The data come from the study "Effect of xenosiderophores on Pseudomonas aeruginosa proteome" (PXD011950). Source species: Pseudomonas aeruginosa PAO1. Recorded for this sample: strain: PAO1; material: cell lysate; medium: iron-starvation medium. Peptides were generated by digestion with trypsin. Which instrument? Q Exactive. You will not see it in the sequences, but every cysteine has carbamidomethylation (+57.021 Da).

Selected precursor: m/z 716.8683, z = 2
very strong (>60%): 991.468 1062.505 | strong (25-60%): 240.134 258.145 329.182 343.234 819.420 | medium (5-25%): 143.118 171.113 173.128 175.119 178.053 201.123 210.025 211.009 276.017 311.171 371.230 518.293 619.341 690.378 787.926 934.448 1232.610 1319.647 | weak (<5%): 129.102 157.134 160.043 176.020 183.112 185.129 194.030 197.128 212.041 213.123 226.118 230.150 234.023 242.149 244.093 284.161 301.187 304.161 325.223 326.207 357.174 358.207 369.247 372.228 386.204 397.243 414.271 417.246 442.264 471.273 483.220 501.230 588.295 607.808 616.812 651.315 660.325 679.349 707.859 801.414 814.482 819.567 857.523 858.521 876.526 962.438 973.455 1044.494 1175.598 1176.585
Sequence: ISGLAGDEATTLER
Certainty: very strong, 99%
Modifications: none
Formula: C59H101N17O24
Precursor mass error: +1.1 ppm
Protein: Alpha-2-macroglobulin homolog (PA4489, Q9HVT2)
Position in protein: 1438-1451
Species: Pseudomonas aeruginosa
Observed mass: 1431.722 Da
Marked peaks:
- y9, 991.47
- y10, 1062.51
- b3, 258.15
- b3-H2O, 240.13
- internal SGLA, 329.18
- a4, 343.23
- y7, 819.42
- y6, 690.38
- y12, 1232.61
- y8, 934.45
- y13, 1319.65
- y5, 619.34
- b2, 201.12
- y1, 175.12
- internal GL-CO, 143.12
- a2, 173.13
- y4, 518.29
- internal GL, 171.11
- b4, 371.23
- y2, 304.16
- a5, 414.27
- y11, 1175.60
- internal GLA, 242.15
- b5, 442.26
- a3, 230.15
- b2-H2O, 183.11
- y9-H2O, 973.46
- y10-H2O, 1044.49
- y3, 417.25
- parent-H2O++, 707.86
- internal LA, 185.13
- internal AGD, 244.09
- internal LA-CO, 157.13
- y7-H2O, 801.41
- y11++, 588.30
- y13-H2O++, 651.32
- internal LAGD, 357.17
- y12-H2O++, 607.81
- y12++, 616.81
- y13++, 660.33